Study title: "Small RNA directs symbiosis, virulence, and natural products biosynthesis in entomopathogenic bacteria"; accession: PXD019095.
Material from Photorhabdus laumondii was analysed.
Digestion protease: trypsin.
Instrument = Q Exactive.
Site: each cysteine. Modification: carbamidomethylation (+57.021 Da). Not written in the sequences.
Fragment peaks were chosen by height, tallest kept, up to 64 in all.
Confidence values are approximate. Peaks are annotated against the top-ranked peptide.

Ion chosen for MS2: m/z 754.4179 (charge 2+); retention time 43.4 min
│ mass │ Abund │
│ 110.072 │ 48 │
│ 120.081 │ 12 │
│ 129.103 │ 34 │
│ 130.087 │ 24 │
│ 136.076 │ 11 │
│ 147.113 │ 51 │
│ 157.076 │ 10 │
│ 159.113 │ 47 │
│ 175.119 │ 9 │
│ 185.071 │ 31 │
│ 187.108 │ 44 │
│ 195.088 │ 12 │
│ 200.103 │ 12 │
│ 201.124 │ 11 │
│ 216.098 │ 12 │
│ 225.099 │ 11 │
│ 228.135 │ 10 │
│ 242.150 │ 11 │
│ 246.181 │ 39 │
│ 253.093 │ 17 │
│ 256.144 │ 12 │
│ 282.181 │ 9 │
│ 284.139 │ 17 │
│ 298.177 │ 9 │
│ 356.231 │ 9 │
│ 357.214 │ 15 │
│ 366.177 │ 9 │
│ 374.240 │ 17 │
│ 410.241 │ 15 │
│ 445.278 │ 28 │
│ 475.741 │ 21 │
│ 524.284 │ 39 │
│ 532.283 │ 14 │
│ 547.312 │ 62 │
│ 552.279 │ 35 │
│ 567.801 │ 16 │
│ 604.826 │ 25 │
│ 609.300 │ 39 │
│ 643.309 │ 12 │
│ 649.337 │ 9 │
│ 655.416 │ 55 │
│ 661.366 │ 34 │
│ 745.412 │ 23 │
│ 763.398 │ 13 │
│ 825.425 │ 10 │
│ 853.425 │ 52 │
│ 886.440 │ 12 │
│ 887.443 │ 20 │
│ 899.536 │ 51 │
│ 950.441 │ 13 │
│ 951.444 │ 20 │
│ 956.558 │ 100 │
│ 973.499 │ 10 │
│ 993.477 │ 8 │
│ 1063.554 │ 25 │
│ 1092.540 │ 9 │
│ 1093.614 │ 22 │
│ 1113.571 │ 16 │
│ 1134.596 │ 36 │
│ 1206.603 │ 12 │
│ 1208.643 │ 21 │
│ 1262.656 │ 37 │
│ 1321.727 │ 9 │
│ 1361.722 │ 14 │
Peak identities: [(147.113, "y1"), (246.181, "y2"), (374.240, "y3"), (445.278, "y4"), (655.416, "y6"), (899.536, "y8"), (956.558, "y9"), (1093.614, "y10"), (547.312, "y10^2"), (1208.643, "y11"), (604.826, "y11^2"), (1321.727, "y12"), (661.366, "y12^2"), (187.108, "b2"), (552.279, "b5"), (609.300, "b6"), (853.425, "b8"), (475.741, "b9^2"), (1063.554, "b10"), (532.283, "b10^2"), (1134.596, "b11"), (567.801, "b11^2"), (1262.656, "b12"), (1361.722, "b13"), (129.103, "y1-H2O"), (130.087, "y1-NH3"), (356.231, "y3-H2O"), (357.214, "y3-NH3"), (282.181, "b3-H2O"), (159.113, "a2"), (524.284, "a5"), (825.425, "a8"), (745.412, "p-H2O^2"), (195.088, "HG internal"), (200.103, "AQ internal"), (225.099, "DH-CO internal"), (228.135, "QV internal"), (253.093, "DH internal"), (366.177, "IDH internal"), (410.241, "PLAQ internal"), (110.072, "imm(H)"), (120.081, "imm(F)")]
Leading candidate: SVIDHGPFPLAQVK (99%)
Chemical formula: C70H110N18O19; Calculated mass: 1506.8195 Da; Precursor error: +1.2 ppm; Explained intensity: 81%; Bond coverage: 11 of 13; Species: Photorhabdus laumondii; Precursor neutral mass: 1506.821 Da